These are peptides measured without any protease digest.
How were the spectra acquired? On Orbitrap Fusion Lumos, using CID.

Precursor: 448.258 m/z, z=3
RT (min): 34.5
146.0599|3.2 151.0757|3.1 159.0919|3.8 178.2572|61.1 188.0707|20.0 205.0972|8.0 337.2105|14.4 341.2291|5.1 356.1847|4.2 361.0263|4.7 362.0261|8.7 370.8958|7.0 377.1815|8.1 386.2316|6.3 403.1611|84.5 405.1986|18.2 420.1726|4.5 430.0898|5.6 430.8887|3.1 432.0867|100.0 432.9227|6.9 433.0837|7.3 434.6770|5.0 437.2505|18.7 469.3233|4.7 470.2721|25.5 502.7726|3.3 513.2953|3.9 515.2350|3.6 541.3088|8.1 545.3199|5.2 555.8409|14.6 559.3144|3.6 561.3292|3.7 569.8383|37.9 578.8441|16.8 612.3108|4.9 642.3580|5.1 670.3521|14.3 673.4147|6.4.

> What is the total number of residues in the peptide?
The peptide has 11 residues.

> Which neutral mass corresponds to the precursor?
In daltons, 1341.752, from (m/z − 1.00728) × 3.

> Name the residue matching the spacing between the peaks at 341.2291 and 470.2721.
The gap comes to 129.0430. The residue that fits is glutamate (E), residue mass 129.0426.

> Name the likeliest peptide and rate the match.
RALEAEKRALW (very strong)

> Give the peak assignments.
159.0919: imm(W) | 205.0972: y1 | 337.2105: y5^2+ | 341.2291: b3 | 437.2505: y7^2+ | 469.3233: int(KRAL) | 470.2721: b4 | 513.2953: b9^2+ | 541.3088: b5 | 545.3199: y4 | 561.3292: b10-NH3^2+ | 569.8383: b10^2+ | 642.3580: a6 | 670.3521: b6 | 673.4147: y5

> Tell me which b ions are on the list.
b3, b4, b5, b6, b9 and b10.

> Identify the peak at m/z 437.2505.
The m/z 437.2505 peak is y7^2+, meaning the last 7 residues (AEKRALW), charge 2+.